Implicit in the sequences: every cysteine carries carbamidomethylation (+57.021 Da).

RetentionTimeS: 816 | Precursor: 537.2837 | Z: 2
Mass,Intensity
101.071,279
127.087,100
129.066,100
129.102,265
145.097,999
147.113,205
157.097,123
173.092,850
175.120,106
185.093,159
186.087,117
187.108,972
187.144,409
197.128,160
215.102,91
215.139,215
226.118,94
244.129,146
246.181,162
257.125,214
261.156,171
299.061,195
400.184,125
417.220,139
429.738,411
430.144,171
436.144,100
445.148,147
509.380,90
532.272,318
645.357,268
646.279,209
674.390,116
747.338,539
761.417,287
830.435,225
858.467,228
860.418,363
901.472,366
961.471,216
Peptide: TAAGQIGNDVK
Chance of being right: 99%
Lower-ranked matches: none close
Mods: none | Theoretical neutral mass: 1072.5513 Da | Mass error: +1.5 ppm | Explained intensity: 43% | Bonds covered: 6 of 10 | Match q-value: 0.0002 | Specificity: one end was not made by the enzyme
Identified fragments: immonium Q 101.071 | y1-H2O 129.102 | a2 145.097 | y1 147.113 | b2 173.092 | b3-H2O 226.118 | b3 244.129 | y2 246.181 | internal AGQ 257.125 | internal IGND 400.184 | y5 532.272 | y6 645.357 | y8 830.435 | y9 901.472

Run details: The proteins were cleaved with trypsin. Instrument and fragmentation method: Q Exactive HF, HCD.